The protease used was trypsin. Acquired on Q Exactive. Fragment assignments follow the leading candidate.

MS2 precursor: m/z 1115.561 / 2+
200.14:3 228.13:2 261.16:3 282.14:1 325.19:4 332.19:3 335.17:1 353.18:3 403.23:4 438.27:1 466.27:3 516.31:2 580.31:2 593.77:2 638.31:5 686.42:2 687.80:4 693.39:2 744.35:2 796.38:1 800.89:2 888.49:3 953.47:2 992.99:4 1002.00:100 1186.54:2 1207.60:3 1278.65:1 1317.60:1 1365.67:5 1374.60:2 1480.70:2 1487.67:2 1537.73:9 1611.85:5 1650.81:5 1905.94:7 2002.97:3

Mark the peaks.
261.16 -> y2 +NK, 332.19 -> y3 +A, 403.23 -> y4 +A, 516.31 -> y5 +L, 686.42 -> y7 +GL, 888.49 -> y9 +AM, 1207.60 -> y12 +GFD, 1278.65 -> y13 +A, 1365.67 -> y14 +S, 1480.70 -> y15 +D, 1537.73 -> y16 +G, 1650.81 -> y17 +I, 1905.94 -> y20 +PSA, 953.47 -> y20 2+, 2002.97 -> y21 +P, 1002.00 -> y21 2+, 228.13 -> b2 +NL, 325.19 -> b3 +P, 580.31 -> b6 +PSA, 693.39 -> b7 +I, 992.99 -> y21-H2O 2+, 200.14 -> a2, 282.14 -> int(PPS), 353.18 -> int(PPSA), 466.27 -> int(PPSAI)

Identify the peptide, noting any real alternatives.
NLPPSAIGDSAGFDAMGLLAANK
Certainty: 0.99

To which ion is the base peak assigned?
m/z 1002.00 is assigned as y21 2+, that is, the last 21 residues (PPSAIGDSAGFDAMGLLAANK), charge 2+.